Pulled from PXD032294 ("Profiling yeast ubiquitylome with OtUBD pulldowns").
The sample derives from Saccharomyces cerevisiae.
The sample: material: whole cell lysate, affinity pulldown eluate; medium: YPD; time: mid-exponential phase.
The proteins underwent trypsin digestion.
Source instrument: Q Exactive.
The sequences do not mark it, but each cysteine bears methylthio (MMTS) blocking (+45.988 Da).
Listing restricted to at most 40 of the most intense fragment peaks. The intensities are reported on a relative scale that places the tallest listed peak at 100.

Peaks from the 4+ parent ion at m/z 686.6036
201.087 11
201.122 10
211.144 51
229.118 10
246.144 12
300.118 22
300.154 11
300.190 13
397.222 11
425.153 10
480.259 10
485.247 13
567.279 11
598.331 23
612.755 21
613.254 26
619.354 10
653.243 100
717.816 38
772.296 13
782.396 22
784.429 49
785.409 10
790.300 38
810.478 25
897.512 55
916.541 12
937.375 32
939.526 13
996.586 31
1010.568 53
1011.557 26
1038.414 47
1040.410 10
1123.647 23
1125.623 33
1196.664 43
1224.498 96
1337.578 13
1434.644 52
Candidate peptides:
1. SVLLSHFLVEAIPIWTFHPMCEK, probability 99%
Calculated mass: 2742.3736 Da
Precursor error: +4.3 ppm
Bond coverage: 14 of 22
Protein's organism: Saccharomyces cerevisiae
Stretches of unproven order: S1-L3, L4-F7, P19-M20, C21-K23
Annotated peaks:
425.153	y3
653.243	y5
790.300	y6
937.375	y7
1038.414	y8
1224.498	y9
612.755	y9(2+)
1337.578	y10
1434.644	y11
717.816	y11(2+)
300.190	b3
784.429	b7
897.512	b8
996.586	b9
1125.623	b10
1196.664	b11
772.296	y6-H2O
619.354	b6-H2O
201.087	int EA
201.122	int LS
211.144	int IP
229.118	int VE
300.154	int VEA
397.222	int PIW
485.247	int LSHF
782.396	int PIWTFH
613.254	y9(2+) isotope